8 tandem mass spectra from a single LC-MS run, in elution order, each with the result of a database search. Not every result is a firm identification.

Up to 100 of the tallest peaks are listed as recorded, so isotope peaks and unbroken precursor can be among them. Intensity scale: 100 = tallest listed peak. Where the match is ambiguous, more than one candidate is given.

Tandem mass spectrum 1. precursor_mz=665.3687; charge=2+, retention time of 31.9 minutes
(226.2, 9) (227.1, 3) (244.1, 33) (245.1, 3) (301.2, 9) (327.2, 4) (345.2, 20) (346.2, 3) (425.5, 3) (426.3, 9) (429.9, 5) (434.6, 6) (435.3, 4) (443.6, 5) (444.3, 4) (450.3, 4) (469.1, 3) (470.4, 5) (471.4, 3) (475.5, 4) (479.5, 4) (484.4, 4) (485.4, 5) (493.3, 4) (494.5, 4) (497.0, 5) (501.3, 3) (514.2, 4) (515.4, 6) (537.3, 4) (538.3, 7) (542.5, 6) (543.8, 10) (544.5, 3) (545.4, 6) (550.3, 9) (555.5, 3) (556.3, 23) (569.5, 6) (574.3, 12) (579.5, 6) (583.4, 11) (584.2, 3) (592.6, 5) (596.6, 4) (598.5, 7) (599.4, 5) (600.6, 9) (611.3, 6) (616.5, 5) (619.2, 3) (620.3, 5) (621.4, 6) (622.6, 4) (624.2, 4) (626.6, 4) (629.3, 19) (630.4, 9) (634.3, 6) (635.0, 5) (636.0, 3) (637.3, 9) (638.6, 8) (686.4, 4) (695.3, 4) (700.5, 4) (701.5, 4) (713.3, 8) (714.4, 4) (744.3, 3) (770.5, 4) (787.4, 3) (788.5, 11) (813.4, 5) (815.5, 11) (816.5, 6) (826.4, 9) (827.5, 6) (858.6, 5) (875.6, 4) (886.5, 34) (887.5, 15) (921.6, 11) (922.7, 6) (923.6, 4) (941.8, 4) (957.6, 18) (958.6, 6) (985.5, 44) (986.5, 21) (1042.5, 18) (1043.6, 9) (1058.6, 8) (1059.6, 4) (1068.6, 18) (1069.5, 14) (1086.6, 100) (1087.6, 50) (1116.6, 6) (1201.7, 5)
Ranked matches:
1. GRQTVSWAVTPK (confidence 99%)
Assigned peaks:
  1086.6 b10
  1087.6 b10 M+1
  985.5 b9
  886.5 b8
  244.1 y2
  986.5 b9 M+1
  345.2 y3
  629.3 b6
  1068.6 b10-H2O
  887.5 y8
  788.5 y7
  815.5 b7
  543.8 b10(2+)
  226.2 y2-H2O
  426.3 y4-H2O or b4-NH3
  630.4 b6 M+1
  1058.6 a10
  515.4 y5
  611.3 b6-H2O
  1116.6 y10
  816.5 b7 M+1
  327.2 y3-H2O
  770.5 y7-H2O
  444.3 y4
  787.4 a7

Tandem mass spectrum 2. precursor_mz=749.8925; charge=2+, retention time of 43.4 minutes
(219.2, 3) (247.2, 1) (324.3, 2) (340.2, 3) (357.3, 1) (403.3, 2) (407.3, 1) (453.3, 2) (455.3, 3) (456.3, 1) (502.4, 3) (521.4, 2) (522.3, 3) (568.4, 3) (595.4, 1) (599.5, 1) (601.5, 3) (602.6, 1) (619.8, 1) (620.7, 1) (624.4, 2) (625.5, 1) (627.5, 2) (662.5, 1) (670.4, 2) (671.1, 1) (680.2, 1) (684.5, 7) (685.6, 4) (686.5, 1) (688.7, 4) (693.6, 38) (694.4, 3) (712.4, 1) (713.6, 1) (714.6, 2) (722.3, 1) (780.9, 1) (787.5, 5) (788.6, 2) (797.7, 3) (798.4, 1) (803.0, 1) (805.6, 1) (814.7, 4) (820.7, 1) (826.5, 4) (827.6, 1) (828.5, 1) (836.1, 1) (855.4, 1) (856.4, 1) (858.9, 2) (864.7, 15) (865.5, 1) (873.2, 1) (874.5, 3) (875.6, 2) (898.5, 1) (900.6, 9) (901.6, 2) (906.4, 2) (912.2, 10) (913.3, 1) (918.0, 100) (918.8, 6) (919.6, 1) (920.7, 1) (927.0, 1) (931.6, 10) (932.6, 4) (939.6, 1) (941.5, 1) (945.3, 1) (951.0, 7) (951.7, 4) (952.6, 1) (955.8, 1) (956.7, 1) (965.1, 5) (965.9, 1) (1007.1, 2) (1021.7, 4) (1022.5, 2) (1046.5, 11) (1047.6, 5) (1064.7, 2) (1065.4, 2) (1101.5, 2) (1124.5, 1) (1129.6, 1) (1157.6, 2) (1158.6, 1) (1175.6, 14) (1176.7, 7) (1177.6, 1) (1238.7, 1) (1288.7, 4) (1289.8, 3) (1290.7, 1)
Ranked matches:
1. IPIEDGSGEVVLS(fo)R (confidence 85%)
Assigned peaks:
  693.6 y13(2+)
  1175.6 y11
  1046.5 y10
  931.6 y9
  1176.7 y11 M+1
  787.5 y7
  1047.6 y10 M+1
  1288.7 y12
  932.6 y9 M+1
  601.5 y5
  874.5 y8
  1289.8 y12 M+1
  502.4 y4
  568.4 b5
  875.6 y8 M+1
  788.6 y7 M+1
  602.6 y5 M+1

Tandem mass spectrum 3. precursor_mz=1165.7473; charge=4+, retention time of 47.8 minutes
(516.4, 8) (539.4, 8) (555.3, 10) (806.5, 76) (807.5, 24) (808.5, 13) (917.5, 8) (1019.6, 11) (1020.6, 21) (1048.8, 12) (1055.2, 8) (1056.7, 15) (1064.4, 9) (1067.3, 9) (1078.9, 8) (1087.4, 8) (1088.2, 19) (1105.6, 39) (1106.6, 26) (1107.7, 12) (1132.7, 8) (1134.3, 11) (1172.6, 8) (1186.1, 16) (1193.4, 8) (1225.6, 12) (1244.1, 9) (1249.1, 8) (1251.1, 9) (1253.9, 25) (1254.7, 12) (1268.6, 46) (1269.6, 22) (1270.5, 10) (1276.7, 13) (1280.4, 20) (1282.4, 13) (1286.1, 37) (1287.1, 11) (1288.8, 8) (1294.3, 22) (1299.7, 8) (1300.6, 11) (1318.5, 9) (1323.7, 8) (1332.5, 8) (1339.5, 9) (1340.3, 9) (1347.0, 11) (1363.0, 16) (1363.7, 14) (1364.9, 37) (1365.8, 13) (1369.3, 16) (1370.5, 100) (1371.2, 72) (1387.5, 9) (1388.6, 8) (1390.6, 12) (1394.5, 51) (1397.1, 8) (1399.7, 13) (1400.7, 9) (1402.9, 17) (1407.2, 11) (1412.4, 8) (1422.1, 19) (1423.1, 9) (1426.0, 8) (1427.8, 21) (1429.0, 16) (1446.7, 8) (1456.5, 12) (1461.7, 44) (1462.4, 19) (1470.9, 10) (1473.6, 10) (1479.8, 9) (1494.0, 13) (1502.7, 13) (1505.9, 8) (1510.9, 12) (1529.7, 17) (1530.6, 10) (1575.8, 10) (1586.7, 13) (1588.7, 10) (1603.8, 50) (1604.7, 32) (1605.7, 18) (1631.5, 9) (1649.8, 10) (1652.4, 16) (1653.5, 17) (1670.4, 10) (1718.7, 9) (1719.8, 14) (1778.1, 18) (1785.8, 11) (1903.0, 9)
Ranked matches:
1. MFTTAPDQVDKEDEDFQESNKMHSMN(deam)GFMYGNQPGLTMC(cam)K (confidence 40%)
2. MFTTAPDQVDKEDEDFQ(deam)ESNKMHSMNGFMYGNQPGLTMC(cam)K (confidence 5%)
3. MFTTAPDQVDKEDEDFQESN(deam)KMHSMNGFMYGNQPGLTMC(cam)K (confidence 5%)
4. MFTTAPDQ(deam)VDKEDEDFQESNKMHSMNGFMYGNQPGLTMC(cam)K (confidence 5%)
Positional isomers that this scan does not fully resolve.
Assigned peaks, assuming the first:
  1370.5 y35(3+)
  806.5 y7
  1603.8 y14
  1268.6 y11
  1461.7 y38(3+) or b13-NH3
  1105.6 y10
  1604.7 y14 M+1
  807.5 y7 M+1
  1294.3 b22(2+)
  1269.6 y11 M+1
  1778.1 y30(2+) or b30(2+)
  1363.0 b23(2+)
  1363.7 b12
  1399.7 y12
  1400.7 y12 M+1
  1718.7 y15
  1631.5 b28(2+)
  917.5 y8-NH3
  539.4 y4

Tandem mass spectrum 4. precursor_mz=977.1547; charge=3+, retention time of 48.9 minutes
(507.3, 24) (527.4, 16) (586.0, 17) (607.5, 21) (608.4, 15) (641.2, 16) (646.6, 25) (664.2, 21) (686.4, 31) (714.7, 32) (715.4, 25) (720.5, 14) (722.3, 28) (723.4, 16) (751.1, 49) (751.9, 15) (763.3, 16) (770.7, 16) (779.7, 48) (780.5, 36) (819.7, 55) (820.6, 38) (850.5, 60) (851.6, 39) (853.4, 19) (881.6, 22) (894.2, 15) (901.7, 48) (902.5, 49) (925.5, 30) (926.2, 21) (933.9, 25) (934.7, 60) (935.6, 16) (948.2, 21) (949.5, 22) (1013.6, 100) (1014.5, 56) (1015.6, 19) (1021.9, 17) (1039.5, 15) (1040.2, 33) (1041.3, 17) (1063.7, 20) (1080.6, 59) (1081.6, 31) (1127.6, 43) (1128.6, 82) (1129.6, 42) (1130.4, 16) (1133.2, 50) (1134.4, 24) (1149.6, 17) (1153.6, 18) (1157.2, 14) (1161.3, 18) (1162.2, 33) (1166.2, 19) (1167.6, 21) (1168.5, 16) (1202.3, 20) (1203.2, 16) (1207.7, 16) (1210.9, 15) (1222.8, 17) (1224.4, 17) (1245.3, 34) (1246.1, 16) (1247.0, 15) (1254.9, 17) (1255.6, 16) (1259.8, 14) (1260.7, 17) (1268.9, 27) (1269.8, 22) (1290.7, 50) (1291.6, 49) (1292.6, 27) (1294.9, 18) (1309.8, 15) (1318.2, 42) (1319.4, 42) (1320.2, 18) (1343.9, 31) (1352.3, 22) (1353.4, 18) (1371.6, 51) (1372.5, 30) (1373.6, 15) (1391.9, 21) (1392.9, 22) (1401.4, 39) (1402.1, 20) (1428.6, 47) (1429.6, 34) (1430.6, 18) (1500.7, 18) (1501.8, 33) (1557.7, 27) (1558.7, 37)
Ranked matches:
1. KPDVSHGEMVSGFGPIYN(deam)YKDTIVFK (confidence 60%)
Assigned peaks:
  1013.6 y8
  1128.6 y9
  934.7 y25(3+)
  850.5 y7
  1080.6 b10
  1014.5 y8 M+1
  819.7 b16(2+)
  1371.6 b13
  1291.6 y10
  902.5 y24(3+)
  779.7 y13(2+)
  901.7 b17(2+)
  1428.6 b14
  1129.6 y9 M+1
  1401.4 y25(2+)
  851.6 y7 M+1
  1558.7 y13
  1429.6 b14 M+1
  1501.8 y12
  1162.2 b21(2+)
  714.7 b14(2+)
  686.4 b13(2+)
  1081.6 b10 M+1
  925.5 y16(2+)
  1372.5 b13 M+1
  722.3 y6
  1292.6 y10 M+1
  507.3 y8(2+)
  1167.6 b11
  607.5 y5
  1202.3 y21(2+)
  853.4 y14(2+)
  723.4 y6 M+1
  527.4 b5
  763.3 b15(2+)
  1168.5 b11 M+1

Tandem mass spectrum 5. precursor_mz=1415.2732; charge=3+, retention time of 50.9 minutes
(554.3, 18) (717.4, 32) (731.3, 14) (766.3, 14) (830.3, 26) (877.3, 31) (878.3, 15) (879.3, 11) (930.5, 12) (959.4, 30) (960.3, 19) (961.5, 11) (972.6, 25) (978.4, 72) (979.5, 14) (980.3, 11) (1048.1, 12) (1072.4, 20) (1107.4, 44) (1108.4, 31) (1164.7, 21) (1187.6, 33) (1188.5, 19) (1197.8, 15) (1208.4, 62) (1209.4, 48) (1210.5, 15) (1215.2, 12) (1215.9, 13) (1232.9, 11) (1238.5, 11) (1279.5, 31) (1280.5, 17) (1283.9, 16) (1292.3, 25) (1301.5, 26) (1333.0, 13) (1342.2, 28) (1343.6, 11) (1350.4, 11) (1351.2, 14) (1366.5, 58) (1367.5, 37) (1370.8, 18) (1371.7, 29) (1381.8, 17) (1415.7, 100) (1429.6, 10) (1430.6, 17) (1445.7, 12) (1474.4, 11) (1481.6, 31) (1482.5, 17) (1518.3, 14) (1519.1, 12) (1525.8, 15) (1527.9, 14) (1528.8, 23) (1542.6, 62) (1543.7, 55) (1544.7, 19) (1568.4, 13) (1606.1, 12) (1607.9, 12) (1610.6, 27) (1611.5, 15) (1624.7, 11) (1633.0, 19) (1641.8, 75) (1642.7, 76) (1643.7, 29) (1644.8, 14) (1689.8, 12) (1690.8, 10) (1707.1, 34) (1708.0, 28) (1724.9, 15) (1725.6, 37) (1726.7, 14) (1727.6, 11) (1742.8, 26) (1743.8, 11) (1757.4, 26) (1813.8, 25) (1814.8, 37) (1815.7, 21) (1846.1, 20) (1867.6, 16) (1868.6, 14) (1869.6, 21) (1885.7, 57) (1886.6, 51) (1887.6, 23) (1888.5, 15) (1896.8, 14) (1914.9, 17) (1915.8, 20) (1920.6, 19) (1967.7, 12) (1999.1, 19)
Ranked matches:
1. KC(cam)DPTEVELDNQIVTATQ(deam)SNIC(cam)DEDSATETC(cam)YTYDR at M+1 (confidence 55%)
2. KC(cam)DPTEVELDNQ(deam)IVTATQSNIC(cam)DEDSATETC(cam)YTYDR at M+1 (confidence 35%)
Assigned peaks, assuming the first:
  1641.8 b14
  978.4 y7
  1208.4 y9
  1542.6 b13
  1366.5 y11
  1885.7 y15
  1543.7 b13 M+1
  1886.6 y15 M+1
  1209.4 y9 M+1
  1107.4 y8
  1367.5 y11 M+1
  1725.6 y14
  1707.1 y29(2+)
  1187.6 b10
  717.4 y5
  877.3 y6
  1481.6 y12
  1279.5 y10
  1108.4 y8 M+1
  959.4 b8
  1610.6 y13
  830.3 b7
  1742.8 b15
  1301.5 b11 or y22(2+)
  1813.8 b16
  1528.8 y26(2+)
  1915.8 b17 M+1
  1072.4 b9
  1920.6 y33(2+)
  1188.5 b10 M+1
  960.3 b8 M+1
  554.3 y4
  1914.9 b17
  1381.8 b24(2+)
  1482.5 y12 M+1
  1280.5 y10 M+1
  1867.6 y15-H2O
  1611.5 y13 M+1
  1724.9 b15-H2O
  878.3 y6 M+1
  1351.2 y23(2+)
  1868.6 y15-H2O M+1
  1726.7 y14 M+1
  1896.8 b17-H2O
  731.3 b6
  979.5 y7 M+1
  1518.3 b27(2+)
  1215.9 y20(2+)
  1743.8 b15 M+1
  1429.6 b12

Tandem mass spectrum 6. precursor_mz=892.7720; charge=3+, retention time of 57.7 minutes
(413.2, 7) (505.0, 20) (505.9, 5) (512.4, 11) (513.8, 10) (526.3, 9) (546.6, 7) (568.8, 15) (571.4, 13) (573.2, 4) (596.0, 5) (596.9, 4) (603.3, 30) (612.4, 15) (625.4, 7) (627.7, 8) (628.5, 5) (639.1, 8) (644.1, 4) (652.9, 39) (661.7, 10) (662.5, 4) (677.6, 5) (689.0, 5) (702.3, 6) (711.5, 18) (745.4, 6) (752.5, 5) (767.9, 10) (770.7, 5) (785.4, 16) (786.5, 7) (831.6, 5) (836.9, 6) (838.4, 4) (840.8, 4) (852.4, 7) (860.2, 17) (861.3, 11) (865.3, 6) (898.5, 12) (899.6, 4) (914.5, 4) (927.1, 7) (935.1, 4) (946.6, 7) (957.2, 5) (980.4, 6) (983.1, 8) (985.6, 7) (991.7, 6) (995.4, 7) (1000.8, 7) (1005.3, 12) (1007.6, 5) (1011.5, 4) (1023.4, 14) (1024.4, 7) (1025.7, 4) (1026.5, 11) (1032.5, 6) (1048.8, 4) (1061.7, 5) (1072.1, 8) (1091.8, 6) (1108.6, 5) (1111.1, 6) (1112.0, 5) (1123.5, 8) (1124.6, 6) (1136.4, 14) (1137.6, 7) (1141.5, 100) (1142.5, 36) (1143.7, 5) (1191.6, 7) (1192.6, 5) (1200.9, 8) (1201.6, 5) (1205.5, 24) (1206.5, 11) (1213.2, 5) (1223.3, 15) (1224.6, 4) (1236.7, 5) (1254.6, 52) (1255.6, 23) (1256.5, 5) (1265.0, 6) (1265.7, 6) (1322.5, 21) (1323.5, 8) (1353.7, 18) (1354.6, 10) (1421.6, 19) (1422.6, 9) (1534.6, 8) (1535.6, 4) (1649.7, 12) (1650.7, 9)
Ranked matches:
1. RMPC(cam)AEDYLSVVLN(deam)QLC(cam)VLHEK at M+1 (confidence 90%)
Assigned peaks:
  1141.5 y9
  1254.6 y10
  652.9 b11-H2O(2+)
  1142.5 y9 M+1
  603.3 b10-H2O(2+)
  1205.5 b10-H2O
  1255.6 y10 M+1
  1322.5 b11
  1421.6 b12
  1353.7 y11
  711.5 b12(2+)
  860.2 b7
  785.4 y6
  612.4 b10(2+)
  568.8 b9(2+)
  1223.3 b10
  1023.4 b8
  1136.4 b9
  571.4 y9(2+)
  898.5 y7
  1649.7 b14
  1005.3 b8-H2O
  512.4 b8(2+)
  861.3 b7 M+1
  1026.5 y8
  767.9 b13(2+)
  1354.6 y11 M+1
  661.7 b11(2+)
  1650.7 b14 M+1
  526.3 y4
  1422.6 b12 M+1
  1534.6 b13
  1323.5 b11 M+1
  1137.6 b9 M+1
  413.2 y3
  625.4 y5
  786.5 y6 M+1
  1024.4 b8 M+1
  745.4 b6
  1236.7 y10-H2O
  899.6 y7 M+1
  1535.6 b13 M+1

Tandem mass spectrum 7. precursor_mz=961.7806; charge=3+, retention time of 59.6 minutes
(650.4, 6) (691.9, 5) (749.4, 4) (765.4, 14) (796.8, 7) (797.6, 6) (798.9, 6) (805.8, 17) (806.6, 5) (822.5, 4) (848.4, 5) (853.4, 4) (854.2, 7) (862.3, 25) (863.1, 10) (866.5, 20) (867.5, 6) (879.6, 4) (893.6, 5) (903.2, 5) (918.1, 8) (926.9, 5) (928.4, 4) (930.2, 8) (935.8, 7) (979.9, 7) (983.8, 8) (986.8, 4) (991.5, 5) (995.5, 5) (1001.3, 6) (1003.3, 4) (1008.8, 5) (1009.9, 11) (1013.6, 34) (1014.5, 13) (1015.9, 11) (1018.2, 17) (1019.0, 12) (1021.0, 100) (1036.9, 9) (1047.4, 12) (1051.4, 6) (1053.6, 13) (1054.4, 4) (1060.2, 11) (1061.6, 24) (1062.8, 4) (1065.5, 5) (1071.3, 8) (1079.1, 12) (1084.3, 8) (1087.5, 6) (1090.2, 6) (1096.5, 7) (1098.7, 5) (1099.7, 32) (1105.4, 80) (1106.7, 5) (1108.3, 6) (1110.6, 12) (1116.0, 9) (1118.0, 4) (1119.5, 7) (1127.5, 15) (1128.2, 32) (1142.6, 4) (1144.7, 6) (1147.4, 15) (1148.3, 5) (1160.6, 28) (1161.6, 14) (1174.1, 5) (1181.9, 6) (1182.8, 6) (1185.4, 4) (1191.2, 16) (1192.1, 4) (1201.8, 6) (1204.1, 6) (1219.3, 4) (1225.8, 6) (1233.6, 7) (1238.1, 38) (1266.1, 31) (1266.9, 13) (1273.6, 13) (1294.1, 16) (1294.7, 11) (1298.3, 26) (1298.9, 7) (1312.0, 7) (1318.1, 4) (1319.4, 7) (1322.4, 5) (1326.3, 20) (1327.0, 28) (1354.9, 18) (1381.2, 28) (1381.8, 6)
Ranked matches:
1. QRPPDLDTSSN(deam)AVDLLFFTDESGDSR (confidence 45%)
2. Q(deam)RPPDLDTSSNAVDLLFFTDESGDSR (confidence 40%)
Positional isomers that this scan does not fully resolve.
Assigned peaks, assuming the first:
  1013.6 y9
  1160.6 y10
  866.5 y8
  765.4 y7
  1161.6 y10 M+1
  1273.6 y11
  1014.5 y9 M+1
  1060.2 b19(2+)
  1009.9 b18(2+)
  867.5 y8 M+1
  650.4 y6
  995.5 y9-H2O
  691.9 b13(2+)
  848.4 y8-H2O
  822.5 b7
  749.4 b14(2+)
  1142.6 y10-H2O

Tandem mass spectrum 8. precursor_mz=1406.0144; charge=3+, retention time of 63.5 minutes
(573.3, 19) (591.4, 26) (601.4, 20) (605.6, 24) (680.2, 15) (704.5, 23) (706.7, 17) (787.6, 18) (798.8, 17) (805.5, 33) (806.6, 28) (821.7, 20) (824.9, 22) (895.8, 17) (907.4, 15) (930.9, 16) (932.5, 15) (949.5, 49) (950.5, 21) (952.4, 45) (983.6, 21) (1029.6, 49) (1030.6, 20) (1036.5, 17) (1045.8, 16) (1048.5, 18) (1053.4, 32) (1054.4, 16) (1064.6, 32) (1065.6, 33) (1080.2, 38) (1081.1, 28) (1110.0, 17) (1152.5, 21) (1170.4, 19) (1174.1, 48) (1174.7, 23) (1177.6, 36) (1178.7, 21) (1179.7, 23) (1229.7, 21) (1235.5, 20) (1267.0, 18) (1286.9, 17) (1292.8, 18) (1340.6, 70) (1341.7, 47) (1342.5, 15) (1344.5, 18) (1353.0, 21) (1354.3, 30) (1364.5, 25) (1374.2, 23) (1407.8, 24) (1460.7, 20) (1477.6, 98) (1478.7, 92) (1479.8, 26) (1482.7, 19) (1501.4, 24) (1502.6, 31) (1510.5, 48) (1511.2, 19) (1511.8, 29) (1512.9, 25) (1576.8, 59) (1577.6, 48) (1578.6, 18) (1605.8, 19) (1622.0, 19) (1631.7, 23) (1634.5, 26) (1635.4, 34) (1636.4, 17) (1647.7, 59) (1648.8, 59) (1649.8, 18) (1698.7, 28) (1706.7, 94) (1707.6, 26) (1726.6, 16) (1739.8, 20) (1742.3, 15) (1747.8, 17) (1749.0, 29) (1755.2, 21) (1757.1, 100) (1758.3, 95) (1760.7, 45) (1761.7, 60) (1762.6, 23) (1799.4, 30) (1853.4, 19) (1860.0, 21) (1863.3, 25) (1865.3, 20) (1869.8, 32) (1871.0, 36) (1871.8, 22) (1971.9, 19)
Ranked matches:
1. LKHLIVTPSGC(triox)GEQNMIGMTPTVIAVHYLDETEQWEK (confidence 80%)
Assigned peaks:
  1757.1 y31(2+)
  1477.6 y11
  1706.7 y30(2+)
  1478.7 y11 M+1
  1340.6 y10
  1761.7 y14 M+1
  1648.8 y13 M+1
  1647.7 y13
  1576.8 y12 or b29(2+)
  949.5 y7
  1174.1 y20(2+)
  1510.5 y26(2+)
  1341.7 y10 M+1
  1760.7 y14
  1080.2 y18(2+) or b20(2+)
  1177.6 y9
  805.5 b7
  1869.8 b17
  1064.6 y8
  1511.8 b14
  1698.7 b31(2+)
  1634.5 b30(2+)
  1863.3 y33(2+)
  1512.9 b14 M+1
  704.5 b6
  1860.0 y15
  950.5 y7 M+1
  1178.7 y9 M+1
  1739.8 b16-NH3
  1460.7 y11-NH3
  573.3 y4-NH3

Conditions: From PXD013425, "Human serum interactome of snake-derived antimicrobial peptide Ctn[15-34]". Sample: Homo sapiens. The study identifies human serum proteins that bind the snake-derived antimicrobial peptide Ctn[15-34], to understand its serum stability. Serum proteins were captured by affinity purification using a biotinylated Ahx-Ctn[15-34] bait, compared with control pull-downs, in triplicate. Proteolytic enzyme: trypsin. Spectra were acquired by CID fragmentation; the instrument was LTQ Orbitrap Velos. Expect fragment mass errors of up to 0.5 m/z.